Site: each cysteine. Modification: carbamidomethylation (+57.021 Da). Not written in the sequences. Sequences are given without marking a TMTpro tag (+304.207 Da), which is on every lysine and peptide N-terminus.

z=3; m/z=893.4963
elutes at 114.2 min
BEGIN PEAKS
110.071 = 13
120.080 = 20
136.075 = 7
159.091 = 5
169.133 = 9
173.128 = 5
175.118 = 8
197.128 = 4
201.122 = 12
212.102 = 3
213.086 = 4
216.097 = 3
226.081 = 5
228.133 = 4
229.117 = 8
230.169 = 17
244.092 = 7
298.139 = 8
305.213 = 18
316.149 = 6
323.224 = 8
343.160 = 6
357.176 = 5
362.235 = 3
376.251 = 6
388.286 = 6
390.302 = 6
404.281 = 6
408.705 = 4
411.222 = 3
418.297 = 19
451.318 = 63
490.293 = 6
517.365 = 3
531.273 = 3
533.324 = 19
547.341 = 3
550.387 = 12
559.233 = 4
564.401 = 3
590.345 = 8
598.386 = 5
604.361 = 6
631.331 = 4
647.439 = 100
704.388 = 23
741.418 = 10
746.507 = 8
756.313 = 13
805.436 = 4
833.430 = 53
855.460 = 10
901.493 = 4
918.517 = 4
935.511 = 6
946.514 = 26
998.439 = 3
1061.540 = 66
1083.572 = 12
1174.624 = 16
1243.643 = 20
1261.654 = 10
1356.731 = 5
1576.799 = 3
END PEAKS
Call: LDGNELDLSLSDLNEVPVK (0.99)
PTMs: only the fixed ones; Theoretical neutral mass: 2677.4671 Da; Explained intensity: 73%; Species: Mus musculus; Observed mass: 2677.467 Da
Peaks accounted for: 451.32 [y1], 550.39 [y2], 647.44 [y3], 746.51 [y4], 418.30 [b1], 533.32 [b2], 590.35 [b3], 704.39 [b4], 833.43 [b5], 946.51 [b6], 1061.54 [b7], 1174.62 [b8], 1261.65 [b9], 1576.80 [b12], 1243.64 [b9-H2O], 1356.73 [b10-H2O], 390.30 [a1], 805.44 [a5], 918.52 [a6], 169.13 [int VP-CO], 173.13 [int LS-CO], 197.13 [int VP], 201.12 [int LS], 216.10 [int NE-CO], 226.08 [int NE-H2O], 228.13 [int LN], 229.12 [int LD], 244.09 [int NE], 298.14 [int DLS-H2O], 316.15 [int DLS], 343.16 [int DLN], 357.18 [int NEL], 305.21 [tag ion]

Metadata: The analysed material came from Mus musculus. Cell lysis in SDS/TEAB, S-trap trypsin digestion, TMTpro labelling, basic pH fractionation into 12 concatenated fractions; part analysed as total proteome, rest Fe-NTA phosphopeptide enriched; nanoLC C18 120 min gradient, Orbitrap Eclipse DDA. Digestion: trypsin.